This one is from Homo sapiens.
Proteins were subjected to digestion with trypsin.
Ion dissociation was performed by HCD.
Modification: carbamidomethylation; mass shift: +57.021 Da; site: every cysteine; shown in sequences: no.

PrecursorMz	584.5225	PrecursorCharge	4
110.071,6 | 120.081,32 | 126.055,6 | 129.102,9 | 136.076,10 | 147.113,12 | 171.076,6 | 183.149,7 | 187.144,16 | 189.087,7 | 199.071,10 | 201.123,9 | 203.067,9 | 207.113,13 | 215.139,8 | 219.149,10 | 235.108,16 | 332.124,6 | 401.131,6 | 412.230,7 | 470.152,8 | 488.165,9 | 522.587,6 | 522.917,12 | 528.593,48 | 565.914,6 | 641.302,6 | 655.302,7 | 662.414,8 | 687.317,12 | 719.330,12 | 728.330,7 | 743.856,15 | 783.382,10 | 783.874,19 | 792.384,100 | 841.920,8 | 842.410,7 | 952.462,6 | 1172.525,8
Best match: ESSDSFVPLLRDCTNSDHQK
Certainty: 0.90
Matched intensity: 69%; Protein's organism: Homo sapiens
Annotation: 110.071 H immonium | 120.081 F immonium | 129.102 y1-H2O | 147.113 y1 | 189.087 a2 | 199.071 b2-H2O | 203.067 int. SD | 207.113 int. SF-CO | 235.108 int. SF | 401.131 b4-H2O | 412.230 y3 | 488.165 b5-H2O | 528.593 y13^3 | 687.317 y11^2 | 728.330 y6 | 743.856 y12^2 | 783.382 y13-H2O^2 | 783.874 y13-NH3^2 | 792.384 y13^2 | 841.920 y14^2